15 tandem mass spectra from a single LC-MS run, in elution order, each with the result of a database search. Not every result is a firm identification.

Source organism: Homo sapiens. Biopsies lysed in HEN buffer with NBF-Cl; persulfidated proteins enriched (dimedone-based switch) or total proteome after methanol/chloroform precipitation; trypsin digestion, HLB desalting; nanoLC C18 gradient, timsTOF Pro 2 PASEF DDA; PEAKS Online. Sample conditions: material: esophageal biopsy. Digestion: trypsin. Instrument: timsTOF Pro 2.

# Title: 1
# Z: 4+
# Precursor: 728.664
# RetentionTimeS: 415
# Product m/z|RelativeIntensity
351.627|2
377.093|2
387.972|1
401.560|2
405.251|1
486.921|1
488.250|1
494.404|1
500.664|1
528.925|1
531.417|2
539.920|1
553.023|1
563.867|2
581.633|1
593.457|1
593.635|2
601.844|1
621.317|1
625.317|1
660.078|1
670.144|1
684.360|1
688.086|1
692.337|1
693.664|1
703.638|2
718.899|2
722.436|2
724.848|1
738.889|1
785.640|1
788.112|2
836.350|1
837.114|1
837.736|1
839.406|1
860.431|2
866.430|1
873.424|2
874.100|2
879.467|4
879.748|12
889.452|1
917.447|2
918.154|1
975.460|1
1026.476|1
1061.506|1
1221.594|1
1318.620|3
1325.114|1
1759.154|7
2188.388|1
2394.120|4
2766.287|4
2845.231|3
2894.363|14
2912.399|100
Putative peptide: none found

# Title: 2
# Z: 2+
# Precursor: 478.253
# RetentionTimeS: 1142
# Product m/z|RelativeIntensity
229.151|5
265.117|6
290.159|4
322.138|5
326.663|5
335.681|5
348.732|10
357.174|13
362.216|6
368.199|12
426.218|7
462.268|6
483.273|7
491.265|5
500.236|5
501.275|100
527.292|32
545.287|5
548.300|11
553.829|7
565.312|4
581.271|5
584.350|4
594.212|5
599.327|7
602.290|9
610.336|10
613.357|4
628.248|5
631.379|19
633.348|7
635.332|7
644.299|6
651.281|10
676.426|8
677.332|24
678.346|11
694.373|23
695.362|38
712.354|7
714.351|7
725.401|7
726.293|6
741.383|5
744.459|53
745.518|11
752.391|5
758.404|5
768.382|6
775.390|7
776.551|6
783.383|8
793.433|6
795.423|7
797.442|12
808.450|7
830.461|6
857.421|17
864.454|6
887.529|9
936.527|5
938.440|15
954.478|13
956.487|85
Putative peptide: unassigned

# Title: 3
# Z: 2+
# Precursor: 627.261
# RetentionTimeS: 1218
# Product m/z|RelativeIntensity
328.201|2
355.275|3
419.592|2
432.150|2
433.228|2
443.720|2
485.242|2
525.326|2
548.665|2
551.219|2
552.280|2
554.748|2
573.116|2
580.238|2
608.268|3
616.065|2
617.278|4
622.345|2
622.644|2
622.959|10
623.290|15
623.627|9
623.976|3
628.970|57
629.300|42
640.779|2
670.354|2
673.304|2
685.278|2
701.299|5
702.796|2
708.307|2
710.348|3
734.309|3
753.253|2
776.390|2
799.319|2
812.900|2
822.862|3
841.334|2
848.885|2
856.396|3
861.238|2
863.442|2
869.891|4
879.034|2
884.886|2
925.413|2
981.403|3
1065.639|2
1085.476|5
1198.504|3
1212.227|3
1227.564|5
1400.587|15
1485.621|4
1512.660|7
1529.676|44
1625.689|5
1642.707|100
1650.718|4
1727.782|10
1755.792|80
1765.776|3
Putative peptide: unidentified

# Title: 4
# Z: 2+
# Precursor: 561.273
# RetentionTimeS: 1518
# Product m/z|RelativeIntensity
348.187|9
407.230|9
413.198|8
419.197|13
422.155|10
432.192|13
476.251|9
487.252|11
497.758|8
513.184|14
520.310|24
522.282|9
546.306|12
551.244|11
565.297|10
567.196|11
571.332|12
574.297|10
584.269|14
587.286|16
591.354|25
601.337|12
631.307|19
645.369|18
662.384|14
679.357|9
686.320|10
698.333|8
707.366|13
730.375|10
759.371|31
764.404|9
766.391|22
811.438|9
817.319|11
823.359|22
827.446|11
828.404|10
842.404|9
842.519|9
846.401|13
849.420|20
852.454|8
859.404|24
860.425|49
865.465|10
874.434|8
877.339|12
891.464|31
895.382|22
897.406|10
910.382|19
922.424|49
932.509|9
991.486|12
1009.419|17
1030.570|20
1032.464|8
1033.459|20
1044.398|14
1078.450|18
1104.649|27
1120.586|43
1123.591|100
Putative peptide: ETDNAAIIM(ox)K - fairly high
Intensity explained: 14%
Interpreted peaks: 891.464 y8+; 591.354 y5+; 520.310 y4+; 645.369 y6-NH3+; 662.384 y6+; 513.184 b5-H2O+; 828.404 b8+; 407.230 y3+; 874.434 y8-NH3+

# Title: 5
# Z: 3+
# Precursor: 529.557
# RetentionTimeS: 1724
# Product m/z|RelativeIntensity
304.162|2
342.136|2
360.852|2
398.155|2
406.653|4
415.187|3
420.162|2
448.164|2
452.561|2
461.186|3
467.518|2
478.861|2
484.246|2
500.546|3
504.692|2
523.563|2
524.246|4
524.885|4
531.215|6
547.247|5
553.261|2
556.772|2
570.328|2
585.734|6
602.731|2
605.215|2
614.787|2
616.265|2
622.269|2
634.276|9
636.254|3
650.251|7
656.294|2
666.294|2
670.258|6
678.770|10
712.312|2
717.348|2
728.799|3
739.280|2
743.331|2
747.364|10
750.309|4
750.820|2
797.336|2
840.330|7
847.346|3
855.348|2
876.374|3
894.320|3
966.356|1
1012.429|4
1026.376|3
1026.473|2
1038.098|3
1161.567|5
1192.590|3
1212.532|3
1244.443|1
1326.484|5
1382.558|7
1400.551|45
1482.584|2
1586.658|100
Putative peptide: unknown

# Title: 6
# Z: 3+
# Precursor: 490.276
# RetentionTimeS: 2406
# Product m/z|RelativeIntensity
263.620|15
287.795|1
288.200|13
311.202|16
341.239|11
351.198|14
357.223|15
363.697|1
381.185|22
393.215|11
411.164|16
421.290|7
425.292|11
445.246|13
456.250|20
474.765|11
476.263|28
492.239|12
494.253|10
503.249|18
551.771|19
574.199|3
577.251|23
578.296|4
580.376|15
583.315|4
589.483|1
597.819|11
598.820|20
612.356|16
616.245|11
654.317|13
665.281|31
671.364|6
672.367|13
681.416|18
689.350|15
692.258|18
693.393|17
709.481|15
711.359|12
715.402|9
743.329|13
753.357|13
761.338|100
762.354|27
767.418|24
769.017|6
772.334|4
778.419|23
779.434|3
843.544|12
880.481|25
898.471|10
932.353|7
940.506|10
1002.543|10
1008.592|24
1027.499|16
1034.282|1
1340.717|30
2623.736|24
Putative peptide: KPAAVLKPSDWEK - low
Interpreted peaks: 761.338 y6+; 1340.717 y12+; 577.251 y4+; 580.376 b6+; 351.198 b4-NH3+; 743.329 y6-H2O+; 1002.543 y8+; 578.296 y10-NH3++

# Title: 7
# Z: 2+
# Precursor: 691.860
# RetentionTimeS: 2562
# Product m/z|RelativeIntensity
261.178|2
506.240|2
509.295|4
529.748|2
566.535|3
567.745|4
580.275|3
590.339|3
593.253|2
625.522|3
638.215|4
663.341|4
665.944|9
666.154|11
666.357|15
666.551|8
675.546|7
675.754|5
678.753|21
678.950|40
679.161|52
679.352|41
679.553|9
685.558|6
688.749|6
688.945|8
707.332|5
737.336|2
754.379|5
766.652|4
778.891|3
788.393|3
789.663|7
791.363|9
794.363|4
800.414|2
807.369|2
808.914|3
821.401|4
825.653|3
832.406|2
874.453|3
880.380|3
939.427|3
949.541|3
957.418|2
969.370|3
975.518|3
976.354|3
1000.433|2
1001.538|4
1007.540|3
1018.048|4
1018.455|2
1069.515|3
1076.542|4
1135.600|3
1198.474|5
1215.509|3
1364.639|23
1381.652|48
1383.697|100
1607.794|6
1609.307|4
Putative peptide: none found

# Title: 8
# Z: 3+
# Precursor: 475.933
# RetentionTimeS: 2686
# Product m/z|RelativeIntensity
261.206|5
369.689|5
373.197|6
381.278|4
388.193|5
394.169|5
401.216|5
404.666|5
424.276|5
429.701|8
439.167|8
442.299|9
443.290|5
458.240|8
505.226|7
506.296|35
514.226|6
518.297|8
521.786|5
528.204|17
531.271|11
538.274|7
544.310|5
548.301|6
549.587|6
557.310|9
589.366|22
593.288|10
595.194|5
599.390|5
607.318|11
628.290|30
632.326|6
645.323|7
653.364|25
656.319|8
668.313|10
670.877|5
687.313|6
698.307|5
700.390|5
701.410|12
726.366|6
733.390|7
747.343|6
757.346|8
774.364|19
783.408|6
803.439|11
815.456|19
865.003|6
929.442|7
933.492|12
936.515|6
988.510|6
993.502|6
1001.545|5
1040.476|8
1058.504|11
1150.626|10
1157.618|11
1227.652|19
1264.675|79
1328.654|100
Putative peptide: none found

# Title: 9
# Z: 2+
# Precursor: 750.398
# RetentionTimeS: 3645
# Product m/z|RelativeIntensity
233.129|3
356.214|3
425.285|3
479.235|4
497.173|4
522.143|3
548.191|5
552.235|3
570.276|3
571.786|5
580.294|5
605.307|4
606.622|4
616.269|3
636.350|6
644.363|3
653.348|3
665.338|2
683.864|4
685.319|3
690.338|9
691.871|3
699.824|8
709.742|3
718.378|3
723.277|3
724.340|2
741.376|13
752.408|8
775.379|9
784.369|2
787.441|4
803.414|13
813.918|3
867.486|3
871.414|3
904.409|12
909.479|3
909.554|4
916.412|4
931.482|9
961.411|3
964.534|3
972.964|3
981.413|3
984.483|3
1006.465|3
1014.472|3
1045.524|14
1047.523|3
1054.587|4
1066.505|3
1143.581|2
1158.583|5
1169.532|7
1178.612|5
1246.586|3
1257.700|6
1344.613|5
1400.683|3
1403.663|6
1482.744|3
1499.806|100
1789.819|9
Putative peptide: VELLNQLEEEKR - fairly high
Intensity explained: 36%
Interpreted peaks: 1499.806 prec+; 1045.524 y8+; 931.482 y7+; 690.338 y5+; 636.350 y10++; 691.871 y11-H2O++

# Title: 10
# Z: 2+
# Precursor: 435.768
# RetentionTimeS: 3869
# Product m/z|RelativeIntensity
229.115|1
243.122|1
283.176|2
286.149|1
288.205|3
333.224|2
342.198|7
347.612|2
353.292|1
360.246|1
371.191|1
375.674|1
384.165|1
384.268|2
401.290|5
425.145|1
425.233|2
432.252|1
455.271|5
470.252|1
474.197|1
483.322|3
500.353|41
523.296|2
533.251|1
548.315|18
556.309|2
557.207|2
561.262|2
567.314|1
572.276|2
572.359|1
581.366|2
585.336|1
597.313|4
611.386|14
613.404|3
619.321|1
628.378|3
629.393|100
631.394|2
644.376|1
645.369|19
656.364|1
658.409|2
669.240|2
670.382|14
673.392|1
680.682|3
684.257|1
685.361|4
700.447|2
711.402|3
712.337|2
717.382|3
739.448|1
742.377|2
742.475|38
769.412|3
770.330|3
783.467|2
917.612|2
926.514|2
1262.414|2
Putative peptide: GAIEVLIR - medium
Interpreted peaks: 629.393 y5+; 500.353 y4+; 742.475 y6+; 611.386 y5-H2O+; 342.198 internal IEV; 401.290 y3+; 483.322 y4-NH3+; 288.205 y2+; 384.268 y3-NH3+; 470.252 b5+; 229.115 internal EV; 371.191 b4+

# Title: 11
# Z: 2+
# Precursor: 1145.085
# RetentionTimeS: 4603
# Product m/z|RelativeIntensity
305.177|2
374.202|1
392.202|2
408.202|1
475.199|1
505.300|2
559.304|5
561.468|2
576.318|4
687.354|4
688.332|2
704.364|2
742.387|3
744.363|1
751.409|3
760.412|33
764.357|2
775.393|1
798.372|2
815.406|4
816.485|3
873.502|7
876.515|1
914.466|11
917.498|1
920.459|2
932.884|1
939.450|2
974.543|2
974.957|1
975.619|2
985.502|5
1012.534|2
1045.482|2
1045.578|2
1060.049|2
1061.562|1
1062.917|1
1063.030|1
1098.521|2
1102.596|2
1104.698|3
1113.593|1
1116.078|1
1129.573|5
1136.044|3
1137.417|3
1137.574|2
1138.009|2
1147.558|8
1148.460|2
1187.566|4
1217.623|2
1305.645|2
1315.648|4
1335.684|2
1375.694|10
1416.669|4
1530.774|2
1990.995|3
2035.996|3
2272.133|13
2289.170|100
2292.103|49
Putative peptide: unidentified

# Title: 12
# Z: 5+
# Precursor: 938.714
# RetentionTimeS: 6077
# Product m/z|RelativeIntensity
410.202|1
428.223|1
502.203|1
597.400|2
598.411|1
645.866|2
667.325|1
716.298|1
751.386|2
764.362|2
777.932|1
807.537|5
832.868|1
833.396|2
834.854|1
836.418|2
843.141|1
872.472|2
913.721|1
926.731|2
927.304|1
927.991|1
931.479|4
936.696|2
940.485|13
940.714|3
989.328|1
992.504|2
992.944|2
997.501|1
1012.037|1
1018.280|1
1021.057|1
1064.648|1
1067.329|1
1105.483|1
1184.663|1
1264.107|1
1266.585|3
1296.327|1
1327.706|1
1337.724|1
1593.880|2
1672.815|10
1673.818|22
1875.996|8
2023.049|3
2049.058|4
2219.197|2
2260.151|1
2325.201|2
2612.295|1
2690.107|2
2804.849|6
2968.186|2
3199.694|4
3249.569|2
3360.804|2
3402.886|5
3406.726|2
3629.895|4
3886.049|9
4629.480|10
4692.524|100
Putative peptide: unknown

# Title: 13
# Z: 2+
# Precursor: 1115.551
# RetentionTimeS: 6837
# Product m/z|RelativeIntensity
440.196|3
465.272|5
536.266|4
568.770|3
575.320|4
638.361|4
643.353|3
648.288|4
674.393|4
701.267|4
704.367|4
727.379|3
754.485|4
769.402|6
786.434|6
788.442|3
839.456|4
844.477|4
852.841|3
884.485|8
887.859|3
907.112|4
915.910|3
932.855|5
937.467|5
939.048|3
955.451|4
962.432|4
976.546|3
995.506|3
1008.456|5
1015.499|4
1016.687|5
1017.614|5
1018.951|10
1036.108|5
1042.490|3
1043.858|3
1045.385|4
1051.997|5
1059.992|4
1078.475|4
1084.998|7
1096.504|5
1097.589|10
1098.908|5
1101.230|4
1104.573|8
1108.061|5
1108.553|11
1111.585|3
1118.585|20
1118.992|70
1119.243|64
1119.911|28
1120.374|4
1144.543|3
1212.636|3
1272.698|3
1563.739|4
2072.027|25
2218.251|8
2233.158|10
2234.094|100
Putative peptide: no confident match

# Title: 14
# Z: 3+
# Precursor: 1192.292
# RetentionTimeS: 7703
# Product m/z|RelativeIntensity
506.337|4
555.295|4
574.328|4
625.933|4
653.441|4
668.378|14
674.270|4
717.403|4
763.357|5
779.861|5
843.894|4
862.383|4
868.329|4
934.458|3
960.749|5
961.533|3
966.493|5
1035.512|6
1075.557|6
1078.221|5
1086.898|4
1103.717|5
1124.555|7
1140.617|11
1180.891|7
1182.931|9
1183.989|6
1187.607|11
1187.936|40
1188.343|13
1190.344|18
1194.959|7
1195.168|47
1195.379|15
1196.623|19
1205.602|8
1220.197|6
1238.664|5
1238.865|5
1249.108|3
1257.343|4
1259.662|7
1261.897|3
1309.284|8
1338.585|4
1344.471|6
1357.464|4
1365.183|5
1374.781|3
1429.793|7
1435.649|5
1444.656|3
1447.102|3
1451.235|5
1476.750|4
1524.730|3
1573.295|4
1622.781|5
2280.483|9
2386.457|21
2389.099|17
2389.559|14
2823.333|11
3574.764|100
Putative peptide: no confident match

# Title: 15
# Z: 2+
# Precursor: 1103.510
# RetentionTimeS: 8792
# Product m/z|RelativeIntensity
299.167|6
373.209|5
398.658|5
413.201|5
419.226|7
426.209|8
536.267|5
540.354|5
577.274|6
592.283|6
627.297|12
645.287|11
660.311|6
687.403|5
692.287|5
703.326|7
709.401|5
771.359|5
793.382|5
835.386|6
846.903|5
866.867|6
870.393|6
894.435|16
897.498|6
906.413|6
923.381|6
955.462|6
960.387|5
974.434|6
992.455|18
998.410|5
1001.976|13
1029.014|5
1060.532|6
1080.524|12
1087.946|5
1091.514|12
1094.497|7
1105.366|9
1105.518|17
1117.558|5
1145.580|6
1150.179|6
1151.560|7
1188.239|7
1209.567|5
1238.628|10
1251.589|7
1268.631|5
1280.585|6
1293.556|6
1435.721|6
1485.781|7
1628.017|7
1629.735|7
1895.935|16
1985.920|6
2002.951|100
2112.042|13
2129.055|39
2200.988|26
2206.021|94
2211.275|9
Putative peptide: no peptide assigned